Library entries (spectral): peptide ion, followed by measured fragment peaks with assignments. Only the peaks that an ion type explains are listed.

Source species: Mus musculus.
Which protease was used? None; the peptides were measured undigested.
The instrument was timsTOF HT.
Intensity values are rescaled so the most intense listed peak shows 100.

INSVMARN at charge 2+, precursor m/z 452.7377
297.15=10 b3-H2O
360.20=12 y3
443.73=3 prec-H2O^2+
474.22=13 y4-NH3
491.24=74 y4
528.26=5 b5-NH3
590.31=26 y5
659.33=7 y6-H2O
660.31=4 y6-NH3
677.34=100 y6
773.37=4 y7-H2O
774.36=23 y7-NH3
791.38=76 y7
Match confidence: 0.99

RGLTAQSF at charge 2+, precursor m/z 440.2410
241.15=7 b5-H2O^2+
253.11=15 y2
410.25=23 b4-H2O
428.26=12 b4
471.31=28 a5
499.30=89 b5
599.36=65 a6
627.36=100 b6
686.39=15 a7
697.36=9 b7-NH3
714.39=48 b7
Match confidence: 0.95

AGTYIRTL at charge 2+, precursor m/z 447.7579
212.10=2 b3-H2O
237.12=7 int TY-CO
265.12=2 int TY
333.20=4 y5^2+
371.24=2 y3-H2O
374.72=2 y6-H2O^2+
375.17=2 b4-H2O
389.25=37 y3
393.18=2 b4
403.23=41 y7-H2O^2+
438.75=3 prec-H2O^2+
485.31=3 y4-NH3
502.34=100 y4
665.40=79 y5
745.41=3 b7-H2O
748.43=2 y6-H2O
766.45=13 y6
805.46=4 y7-H2O
823.47=29 y7
Match confidence: 0.99

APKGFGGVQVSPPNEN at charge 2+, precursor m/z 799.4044
262.10=3 y2
309.16=5 int PPN
473.20=11 y4
501.28=12 b5
553.23=11 y5-NH3
570.25=100 y5
657.28=32 y6
668.86=5 b14^2+
714.39=13 b8
733.38=6 b15^2+
790.90=21 prec-NH3^2+
842.46=4 b9
884.40=5 y8
941.52=14 b10
1028.55=36 b11
Match confidence: 0.99